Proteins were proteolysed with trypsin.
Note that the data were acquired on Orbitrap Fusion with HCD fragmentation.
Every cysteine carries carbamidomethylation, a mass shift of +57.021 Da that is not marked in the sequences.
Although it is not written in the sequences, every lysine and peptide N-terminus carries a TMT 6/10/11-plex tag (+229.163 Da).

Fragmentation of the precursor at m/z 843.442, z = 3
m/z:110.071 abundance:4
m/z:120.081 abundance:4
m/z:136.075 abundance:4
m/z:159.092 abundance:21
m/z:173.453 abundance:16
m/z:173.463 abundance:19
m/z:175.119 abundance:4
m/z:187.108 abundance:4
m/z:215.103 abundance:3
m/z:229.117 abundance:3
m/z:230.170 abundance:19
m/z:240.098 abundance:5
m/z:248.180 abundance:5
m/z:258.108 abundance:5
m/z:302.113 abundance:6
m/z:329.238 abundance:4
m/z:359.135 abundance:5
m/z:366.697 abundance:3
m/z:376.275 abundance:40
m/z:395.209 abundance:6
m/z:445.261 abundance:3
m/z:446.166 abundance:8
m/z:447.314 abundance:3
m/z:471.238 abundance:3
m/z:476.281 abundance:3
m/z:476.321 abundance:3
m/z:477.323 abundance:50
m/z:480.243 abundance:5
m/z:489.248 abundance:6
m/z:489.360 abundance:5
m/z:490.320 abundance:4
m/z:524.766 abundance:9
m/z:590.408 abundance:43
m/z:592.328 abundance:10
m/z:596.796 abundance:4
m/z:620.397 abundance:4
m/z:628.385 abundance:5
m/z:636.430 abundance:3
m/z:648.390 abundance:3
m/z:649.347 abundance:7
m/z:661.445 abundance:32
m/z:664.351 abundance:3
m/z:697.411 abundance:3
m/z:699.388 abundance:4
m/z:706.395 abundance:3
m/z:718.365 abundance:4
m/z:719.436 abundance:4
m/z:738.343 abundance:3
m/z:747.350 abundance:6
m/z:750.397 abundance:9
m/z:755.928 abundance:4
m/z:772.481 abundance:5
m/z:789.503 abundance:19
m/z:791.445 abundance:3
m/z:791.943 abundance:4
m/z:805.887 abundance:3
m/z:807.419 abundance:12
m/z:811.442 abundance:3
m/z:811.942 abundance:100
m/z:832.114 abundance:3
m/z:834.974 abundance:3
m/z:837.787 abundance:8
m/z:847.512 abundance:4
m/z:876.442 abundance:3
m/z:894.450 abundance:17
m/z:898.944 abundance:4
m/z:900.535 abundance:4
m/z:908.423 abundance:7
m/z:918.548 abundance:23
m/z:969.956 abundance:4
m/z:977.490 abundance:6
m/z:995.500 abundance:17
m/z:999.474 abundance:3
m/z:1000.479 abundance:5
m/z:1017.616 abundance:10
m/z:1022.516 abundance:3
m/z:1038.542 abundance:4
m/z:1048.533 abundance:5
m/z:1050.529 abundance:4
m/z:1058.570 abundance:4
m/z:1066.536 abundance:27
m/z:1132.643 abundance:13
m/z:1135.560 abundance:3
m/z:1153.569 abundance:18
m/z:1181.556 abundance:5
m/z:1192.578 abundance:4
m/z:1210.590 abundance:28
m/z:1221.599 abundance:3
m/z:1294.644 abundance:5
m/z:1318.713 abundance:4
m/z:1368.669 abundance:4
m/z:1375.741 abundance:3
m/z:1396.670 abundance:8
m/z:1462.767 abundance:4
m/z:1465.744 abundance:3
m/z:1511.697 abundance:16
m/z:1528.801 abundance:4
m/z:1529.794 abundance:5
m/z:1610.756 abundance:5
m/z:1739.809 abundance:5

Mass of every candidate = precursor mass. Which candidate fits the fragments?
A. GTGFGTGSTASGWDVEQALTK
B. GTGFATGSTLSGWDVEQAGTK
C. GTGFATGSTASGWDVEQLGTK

(A)
b and y ions matched to peaks: 25 for A, 4 for B and 4 for C.

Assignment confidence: very strong, 99%
Peaks accounted for:
120.081  F immonium
159.092  W immonium
187.108  int(DV-CO)
215.103  int(DV)
229.117  int(VE)
230.170  intact tag
240.098  int(EQ-H2O)
258.108  int(EQ)
302.113  int(WD)
359.135  int(GWD)
376.275  y1
445.261  b3
446.166  int(SGWD)
477.323  y2
590.408  y3
592.328  b4
649.347  b5
661.445  y4
750.397  b6
772.481  y5-NH3
789.503  y5
807.419  b7
876.442  b8-H2O
894.450  b8
900.535  y6-H2O
918.548  y6
977.490  b9-H2O
995.500  b9
1017.616  y7
1038.542  a10
1048.533  b10-H2O
1066.536  b10
1132.643  y8
1135.560  b11-H2O
1153.569  b11
1192.578  b12-H2O
1210.590  b12
1318.713  y9
1368.669  a13
1375.741  y10
1396.670  b13
1462.767  y11
1511.697  b14
1610.756  b15
1739.809  b16